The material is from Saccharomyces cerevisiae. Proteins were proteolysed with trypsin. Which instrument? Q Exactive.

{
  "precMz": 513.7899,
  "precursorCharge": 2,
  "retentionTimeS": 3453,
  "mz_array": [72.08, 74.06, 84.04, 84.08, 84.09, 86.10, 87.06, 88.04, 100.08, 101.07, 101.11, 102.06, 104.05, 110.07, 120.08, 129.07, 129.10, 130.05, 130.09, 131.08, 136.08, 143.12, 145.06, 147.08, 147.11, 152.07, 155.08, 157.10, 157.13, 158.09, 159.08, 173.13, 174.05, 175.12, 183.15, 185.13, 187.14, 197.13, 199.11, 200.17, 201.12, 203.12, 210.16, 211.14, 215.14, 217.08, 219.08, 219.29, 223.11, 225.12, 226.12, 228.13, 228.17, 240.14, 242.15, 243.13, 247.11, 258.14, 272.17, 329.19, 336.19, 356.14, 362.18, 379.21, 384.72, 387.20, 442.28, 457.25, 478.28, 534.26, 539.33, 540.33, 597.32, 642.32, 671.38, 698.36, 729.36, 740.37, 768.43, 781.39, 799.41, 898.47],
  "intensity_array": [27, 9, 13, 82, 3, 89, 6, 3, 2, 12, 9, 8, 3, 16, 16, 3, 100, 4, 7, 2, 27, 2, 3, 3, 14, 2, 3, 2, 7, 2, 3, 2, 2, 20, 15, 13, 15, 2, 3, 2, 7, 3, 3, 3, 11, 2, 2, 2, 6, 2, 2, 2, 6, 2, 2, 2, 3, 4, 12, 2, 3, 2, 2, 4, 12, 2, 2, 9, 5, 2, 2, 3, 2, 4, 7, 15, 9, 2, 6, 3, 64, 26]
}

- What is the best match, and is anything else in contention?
  KVTGYVGFR, 0.99

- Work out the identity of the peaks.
  84.08 immonium K-NH3 | 799.41 y7 | 136.08 immonium Y | 72.08 immonium V | 898.47 y8 | 175.12 y1 | 120.08 immonium F | 698.36 y6 | 101.11 a1 | 74.06 immonium T | 228.17 b2 | 478.28 y4 | 379.21 y3 | 258.14 VTG internal | 210.16 b2-H2O | 211.14 b2-NH3 | 781.39 y7-H2O | 200.17 a2 | 158.09 y1-NH3 | 362.18 y3-NH3 | 240.14 VTG-H2O internal

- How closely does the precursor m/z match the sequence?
  Theory gives m/z 513.7902; the error is then -0.6 ppm.

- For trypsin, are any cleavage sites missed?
  The chain stayed uncut after K1, which makes 1.

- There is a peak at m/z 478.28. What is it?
  The peak at m/z 478.28 is y4: the last 4 residues (VGFR), charge 1+.